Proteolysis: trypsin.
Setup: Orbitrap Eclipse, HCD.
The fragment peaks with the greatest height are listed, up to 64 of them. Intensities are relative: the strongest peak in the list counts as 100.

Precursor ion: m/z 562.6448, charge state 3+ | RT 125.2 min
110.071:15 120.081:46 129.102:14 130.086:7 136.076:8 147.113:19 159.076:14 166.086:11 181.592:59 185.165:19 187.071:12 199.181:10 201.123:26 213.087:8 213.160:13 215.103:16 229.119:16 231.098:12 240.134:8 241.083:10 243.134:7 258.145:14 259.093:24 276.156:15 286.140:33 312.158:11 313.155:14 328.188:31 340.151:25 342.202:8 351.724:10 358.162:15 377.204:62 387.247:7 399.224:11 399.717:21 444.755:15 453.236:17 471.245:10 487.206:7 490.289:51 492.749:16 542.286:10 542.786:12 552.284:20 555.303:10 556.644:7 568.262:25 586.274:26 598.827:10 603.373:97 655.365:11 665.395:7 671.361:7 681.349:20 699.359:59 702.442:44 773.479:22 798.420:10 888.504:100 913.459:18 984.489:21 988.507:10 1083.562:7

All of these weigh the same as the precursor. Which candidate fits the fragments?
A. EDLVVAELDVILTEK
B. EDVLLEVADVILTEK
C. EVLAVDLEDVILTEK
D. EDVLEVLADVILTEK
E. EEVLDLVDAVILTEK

Pick E, EEVLDLVDAVILTEK. Matched b and y ions per candidate: 10 for A, 13 for B, 11 for C, 13 for D and 20 for E.

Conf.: 0.99
Fragment ions:
mz,ion
147.113,y1
276.156,y2
377.204,y3
490.289,y4
603.373,y5
702.442,y6
351.724,y6 2+
773.479,y7
387.247,y7 2+
888.504,y8
444.755,y8 2+
259.093,b2
358.162,b3
471.245,b4
586.274,b5
699.359,b6
798.420,b7
913.459,b8
984.489,b9
1083.562,b10
129.102,y1-H2O
130.086,y1-NH3
258.145,y2-H2O
241.083,b2-H2O
340.151,b3-H2O
453.236,b4-H2O
568.262,b5-H2O
681.349,b6-H2O
231.098,a2
671.361,a6
556.644,precursor-H2O 3+
159.076,internal DA-CO
185.165,internal VL-CO
187.071,internal DA
201.123,internal EV-CO
213.160,internal VL
215.103,internal VD
229.119,internal EV
286.140,internal VDA
328.188,internal VLD
342.202,internal EVL
399.224,internal LVDA